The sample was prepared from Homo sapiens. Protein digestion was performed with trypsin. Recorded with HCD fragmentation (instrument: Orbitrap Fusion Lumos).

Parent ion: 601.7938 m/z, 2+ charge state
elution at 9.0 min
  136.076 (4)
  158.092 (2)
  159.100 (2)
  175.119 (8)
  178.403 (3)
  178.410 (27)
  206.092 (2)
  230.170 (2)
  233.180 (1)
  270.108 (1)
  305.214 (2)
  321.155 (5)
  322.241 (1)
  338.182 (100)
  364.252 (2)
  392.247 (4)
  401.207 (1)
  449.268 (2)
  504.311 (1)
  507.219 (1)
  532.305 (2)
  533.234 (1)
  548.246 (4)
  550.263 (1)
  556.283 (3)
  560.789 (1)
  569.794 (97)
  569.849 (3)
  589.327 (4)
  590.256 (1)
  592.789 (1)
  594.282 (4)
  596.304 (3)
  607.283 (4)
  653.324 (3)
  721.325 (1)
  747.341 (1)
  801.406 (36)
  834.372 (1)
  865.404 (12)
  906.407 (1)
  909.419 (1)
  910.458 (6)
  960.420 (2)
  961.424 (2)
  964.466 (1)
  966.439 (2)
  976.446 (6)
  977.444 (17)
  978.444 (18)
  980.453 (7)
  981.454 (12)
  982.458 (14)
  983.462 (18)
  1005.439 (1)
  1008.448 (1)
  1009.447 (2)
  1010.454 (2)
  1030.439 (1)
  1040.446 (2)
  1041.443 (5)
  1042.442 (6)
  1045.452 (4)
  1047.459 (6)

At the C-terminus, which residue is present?
Arginine (R).

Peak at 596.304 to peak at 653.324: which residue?
The separation is 57.020, consistent with glycine (G) at residue mass 57.021.

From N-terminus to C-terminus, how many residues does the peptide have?
The peptide has 8 residues.

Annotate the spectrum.
175.119 [y1 +R]; 338.182 [y2 +Y]; 550.263 [y4 +PD]; 607.283 [y5 +G]; 392.247 [b1 +(+304.21)-S]; 449.268 [b2 +G]; 596.304 [b3 +M(+15.99)]; 653.324 [b4 +G]; 865.404 [b6 +PD]; 158.092 [y1-NH3]; 321.155 [y2-NH3]; 533.234 [y4-NH3]; 590.256 [y5-NH3]; 747.341 [y7-CH4SO]; 532.305 [b3-CH4SO]; 589.327 [b4-CH4SO]; 801.406 [b6-CH4SO]; 964.466 [b7-CH4SO]; 1010.454 [b7-H2O]; 364.252 [a1]; 569.794 [prec-CH4SO++]; 592.789 [prec-H2O++]; 270.108 [int(GPD)]; 136.076 [imm. Y]; 305.214 [tag ion]

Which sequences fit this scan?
{"(+304.21)-SGM(+15.99)GPDYR": "confident"}

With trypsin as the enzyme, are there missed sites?
Missed sites: 0.

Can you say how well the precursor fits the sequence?
Taking 601.7934 as the calculated m/z, the error equals +0.7 ppm.

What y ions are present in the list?
y1, y2, y4 and y5.

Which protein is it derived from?
Proteasome subunit alpha type-2 (PSMA2, P25787), residues 77 to 84.